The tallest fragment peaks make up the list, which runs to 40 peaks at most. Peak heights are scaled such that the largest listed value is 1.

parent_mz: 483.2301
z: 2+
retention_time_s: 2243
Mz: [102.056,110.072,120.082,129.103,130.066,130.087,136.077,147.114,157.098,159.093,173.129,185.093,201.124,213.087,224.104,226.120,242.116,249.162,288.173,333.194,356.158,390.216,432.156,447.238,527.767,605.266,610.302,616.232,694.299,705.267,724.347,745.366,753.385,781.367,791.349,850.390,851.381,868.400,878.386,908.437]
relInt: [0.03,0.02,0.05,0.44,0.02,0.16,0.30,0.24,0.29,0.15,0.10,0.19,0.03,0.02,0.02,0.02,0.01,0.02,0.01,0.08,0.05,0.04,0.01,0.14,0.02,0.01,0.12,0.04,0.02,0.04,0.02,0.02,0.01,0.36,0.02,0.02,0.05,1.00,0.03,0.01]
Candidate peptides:
- PSGNYGGWK, almost certain, 99%
PTMs: none | Precursor error: +5.6 ppm | Matched intensity: 87% | Protein: Proteasome subunit alpha type-4 (PSMA4, P25789) | Species: Homo sapiens | Residues the ladder does not order: none
Interpreted peaks: 147.114 y1, 333.194 y2, 390.216 y3, 447.238 y4, 610.302 y5, 724.347 y6, 781.367 y7, 868.400 y8, 185.093 b2, 242.116 b3, 356.158 b4, 129.103 y1-18, 130.087 y1-17, 850.390 y8-18, 851.381 y8-17, 224.104 b3-18, 157.098 a2, 136.077 immonium Y, 159.093 immonium W

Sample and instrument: Organism(s): Homo sapiens. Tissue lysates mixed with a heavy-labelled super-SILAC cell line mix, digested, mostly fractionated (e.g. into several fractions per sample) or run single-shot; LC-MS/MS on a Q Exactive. Recorded for this sample: material: cell line. Peptides were fragmented with HCD.